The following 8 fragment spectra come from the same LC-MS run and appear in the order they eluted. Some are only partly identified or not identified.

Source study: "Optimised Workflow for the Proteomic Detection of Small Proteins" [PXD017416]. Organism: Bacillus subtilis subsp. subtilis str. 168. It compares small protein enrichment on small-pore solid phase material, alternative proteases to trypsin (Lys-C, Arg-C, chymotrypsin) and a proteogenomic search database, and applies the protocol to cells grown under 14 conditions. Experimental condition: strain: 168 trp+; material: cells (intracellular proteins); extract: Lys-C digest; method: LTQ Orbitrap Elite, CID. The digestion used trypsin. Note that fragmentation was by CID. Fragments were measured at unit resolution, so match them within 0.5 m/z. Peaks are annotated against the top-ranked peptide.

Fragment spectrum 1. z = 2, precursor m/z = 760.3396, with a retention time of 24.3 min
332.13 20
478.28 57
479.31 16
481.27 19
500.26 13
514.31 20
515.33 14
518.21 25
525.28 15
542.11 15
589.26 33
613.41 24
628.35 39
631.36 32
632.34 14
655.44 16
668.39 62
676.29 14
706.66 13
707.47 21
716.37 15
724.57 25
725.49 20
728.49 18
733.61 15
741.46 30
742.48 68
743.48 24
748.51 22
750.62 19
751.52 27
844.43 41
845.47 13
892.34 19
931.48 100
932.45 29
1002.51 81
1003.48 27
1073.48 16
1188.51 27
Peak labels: no assignments
Candidates, best first: no peptide assigned

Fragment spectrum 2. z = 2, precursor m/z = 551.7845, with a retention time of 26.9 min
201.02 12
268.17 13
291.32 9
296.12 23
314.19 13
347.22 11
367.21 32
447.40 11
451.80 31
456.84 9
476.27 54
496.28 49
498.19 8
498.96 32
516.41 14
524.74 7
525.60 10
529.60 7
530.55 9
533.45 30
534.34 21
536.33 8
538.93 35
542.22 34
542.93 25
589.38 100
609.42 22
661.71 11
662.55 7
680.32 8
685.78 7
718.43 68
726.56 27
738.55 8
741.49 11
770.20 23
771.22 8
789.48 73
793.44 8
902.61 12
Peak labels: 347.22: y3+ +Q[+0.9840]AK, 476.27: y4+ +E, 589.38: y5+ +L, 718.43: y6+ +E, 789.48: y7+ +A, 902.61: y8+ +I, 451.80: y8++, 201.02: b2+ +EA, 314.19: b3+ +I, 296.12: b3-H2O+, 367.21: b4-H2O+, 496.28: b5-H2O+, 609.42: b6-H2O+, 738.55: b7-H2O+, 542.93: parent-H2O++
Candidates, best first:
* EAIAELEQ[+0.9840]AK - 95%
PTMs: deamidation on Q8; Molecular formula: C47H79N11O19; Precursor mass error: -0.8 ppm; Matched intensity: 59%; Backbone bonds with an ion: 6 of 9

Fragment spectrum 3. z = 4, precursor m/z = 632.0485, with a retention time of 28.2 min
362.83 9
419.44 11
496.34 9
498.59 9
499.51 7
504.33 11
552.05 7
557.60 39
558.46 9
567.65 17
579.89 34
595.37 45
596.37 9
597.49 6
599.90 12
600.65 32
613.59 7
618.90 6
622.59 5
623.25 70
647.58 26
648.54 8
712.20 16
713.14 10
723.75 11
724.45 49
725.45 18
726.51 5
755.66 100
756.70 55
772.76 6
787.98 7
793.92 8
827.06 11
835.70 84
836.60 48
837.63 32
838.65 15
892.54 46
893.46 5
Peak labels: 647.58: y10++, 712.20: y11++ +E, 755.66: y12++ +S, 835.70: y13++ +C[+57.0215], 557.60: y13+++, 552.05: b9++, 496.34: b4-H2O+, 724.45: b6-H2O+, 595.37: b5-H2O+ or y14+++, 725.45: b6-H2O+ M+1
Candidates, best first:
* EEVRVEIC[+57.0215]SEC[+57.0215]HPFYTGRQK as its M+1 isotope - 80%
* EEVRVEIC[+57.0215]SEC[+57.0215]HPFYTGRQ[+0.9840]K - 10%
A deamidated peptide is hard to tell from a heavier isotope of the unmodified one.

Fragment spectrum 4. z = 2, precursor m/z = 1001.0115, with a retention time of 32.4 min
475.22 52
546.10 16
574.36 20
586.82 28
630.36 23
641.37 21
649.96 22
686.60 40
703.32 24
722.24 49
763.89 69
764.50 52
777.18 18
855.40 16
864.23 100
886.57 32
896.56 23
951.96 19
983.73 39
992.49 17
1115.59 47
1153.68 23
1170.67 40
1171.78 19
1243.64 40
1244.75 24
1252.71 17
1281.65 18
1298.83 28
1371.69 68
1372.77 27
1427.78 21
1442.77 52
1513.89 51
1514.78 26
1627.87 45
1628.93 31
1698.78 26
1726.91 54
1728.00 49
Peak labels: 630.36: y6+, 886.57: y9+ +GAQ, 1170.67: y12+ +GAR, 1298.83: y13+ +Q, 649.96: y13++, 1427.78: y14+ +E, 763.89: y15++ +V, 475.22: b4+, 574.36: b5+ +V, 703.32: b6+ +E, 1115.59: b10+, 586.82: b11++ +G, 1243.64: b12+ +A, 1371.69: b13+ +Q, 686.60: b13++, 1442.77: b14+ +A, 1513.89: b15+ +A, 1627.87: b16+ +N, 1726.91: b17+ +V, 864.23: b17++, 1153.68: y12-NH3+, 1281.65: y13-NH3+, 1171.78: y12+ M+1, 1244.75: b12+ M+1, 1372.77: b13+ M+1, 1514.78: b15+ M+1, 1628.93: b16+ M+1, 1728.00: b17+ M+1
Candidates, best first:
* [+26.0157]-VSFDVEQGARGAQAANVQK - 85%
PTMs: an acetaldehyde adduct on the N-terminus; Precursor mass error: +0.4 ppm; Matched intensity: 77%; Backbone bonds with an ion: 12 of 18

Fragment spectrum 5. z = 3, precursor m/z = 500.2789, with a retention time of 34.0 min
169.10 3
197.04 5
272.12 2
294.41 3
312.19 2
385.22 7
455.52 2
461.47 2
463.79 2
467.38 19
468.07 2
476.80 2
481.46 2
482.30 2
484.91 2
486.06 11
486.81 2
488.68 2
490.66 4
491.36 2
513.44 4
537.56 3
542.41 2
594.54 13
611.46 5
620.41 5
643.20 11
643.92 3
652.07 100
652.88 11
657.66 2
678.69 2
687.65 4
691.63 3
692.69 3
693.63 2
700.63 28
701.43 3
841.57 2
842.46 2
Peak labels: 537.56: y10++, 594.54: y11++ +N, 652.07: y12++ +D, 687.65: y13++ +A, 197.04: b2+ +[+26.0157]-VA, 463.79: b9++, 620.41: b12++ +VLT, 841.57: y7-NH3+, 611.46: b12-H2O++, 169.10: a2+, 643.20: y12-H2O++ or y12-NH3++
Candidates, best first:
* [+26.0157]-VADNSGAREVLTIK - 75%

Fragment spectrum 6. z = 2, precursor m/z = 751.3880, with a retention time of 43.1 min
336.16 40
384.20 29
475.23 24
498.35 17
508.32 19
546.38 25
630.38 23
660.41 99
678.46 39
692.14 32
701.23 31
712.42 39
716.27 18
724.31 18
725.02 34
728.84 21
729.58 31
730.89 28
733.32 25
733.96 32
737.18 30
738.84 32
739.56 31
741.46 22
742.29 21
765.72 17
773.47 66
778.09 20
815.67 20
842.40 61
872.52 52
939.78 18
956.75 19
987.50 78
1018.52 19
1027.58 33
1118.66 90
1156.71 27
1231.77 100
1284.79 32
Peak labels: 475.23: y4+, 546.38: y5+ +A, 660.41: y6+ +N, 773.47: y7+ +I, 872.52: y8+ +V, 987.50: y9+ +D, 1118.66: y10+ +M, 1231.77: y11+ +I, 384.20: b4+, 630.38: b6+ +MD, 729.58: b7+ +V, 842.40: b8+ +I, 956.75: b9+ +N, 1027.58: b10+ +A, 1156.71: b11+ +E, 1284.79: b12+ +Q, 498.35: b5-NH3+
Candidates, best first:
* [+57.0215]-GGVIMDVINAEQAK - 60%

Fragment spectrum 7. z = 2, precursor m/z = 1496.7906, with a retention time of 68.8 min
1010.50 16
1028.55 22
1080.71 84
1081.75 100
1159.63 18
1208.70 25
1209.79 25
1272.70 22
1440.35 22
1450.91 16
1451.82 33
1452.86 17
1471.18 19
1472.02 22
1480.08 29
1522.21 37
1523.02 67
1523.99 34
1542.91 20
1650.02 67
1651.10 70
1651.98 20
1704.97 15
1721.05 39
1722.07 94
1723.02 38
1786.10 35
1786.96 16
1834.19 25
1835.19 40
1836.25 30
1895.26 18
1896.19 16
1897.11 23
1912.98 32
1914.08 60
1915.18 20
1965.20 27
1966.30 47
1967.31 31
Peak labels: 1080.71: y9+, 1208.70: y10+ +Q, 1450.91: y12+ +NQ, 1650.02: y14+ +QA, 1721.05: y15+ +A, 1834.19: y16+ +L, 1965.20: y17+ +M, 1028.55: b10+, 1159.63: b11+ +M, 1272.70: b12+ +L, 1542.91: b15+ +AQA, 1912.98: b18+ +NQQ, 1010.50: b10-H2O+, 1651.10: y14+ M+1
Candidates, best first:
* NN[+0.9840]ILSQASQAMLAQANQQPQNVLQLLR - 25%
* NNILSQASQ[+0.9840]AMLAQANQQPQNVLQLLR - 20%
* NNILSQ[+0.9840]ASQAMLAQANQQPQNVLQLLR - 20%
* N[+0.9840]NILSQASQAMLAQANQQPQNVLQLLR - 15%
Too few site-determining ions to place the modification firmly.

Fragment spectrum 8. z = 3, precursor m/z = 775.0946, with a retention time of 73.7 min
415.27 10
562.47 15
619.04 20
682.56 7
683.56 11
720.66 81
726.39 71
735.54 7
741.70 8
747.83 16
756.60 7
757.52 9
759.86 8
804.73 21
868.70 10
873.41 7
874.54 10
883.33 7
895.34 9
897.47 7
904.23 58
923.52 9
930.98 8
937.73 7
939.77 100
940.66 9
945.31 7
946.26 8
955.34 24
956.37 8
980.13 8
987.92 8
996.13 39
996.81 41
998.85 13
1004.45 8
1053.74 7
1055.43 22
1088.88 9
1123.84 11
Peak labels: 955.34: y17++, 998.85: y18++ +S, 1055.43: y19++ +L, 415.27: b4+, 897.47: b9+, 1123.84: b11+ +LL, 562.47: b11++, 619.04: b12++ +L, 683.56: b13++ +E, 747.83: b14++ +E, 868.70: b16++ +IQ, 904.23: b17++ +A, 939.77: b18++ +A, 996.13: b19++ +L, 946.26: y17-H2O++, 804.73: b15++ or y14-H2O++
Candidates, best first:
* ITLSPEGAQLLLEEIQAALKE[+57.0215] - 30%
* ITLSPEGAQLLLEEIQAALK[+57.0215]E - 5%
Too few site-determining ions to place the modification firmly.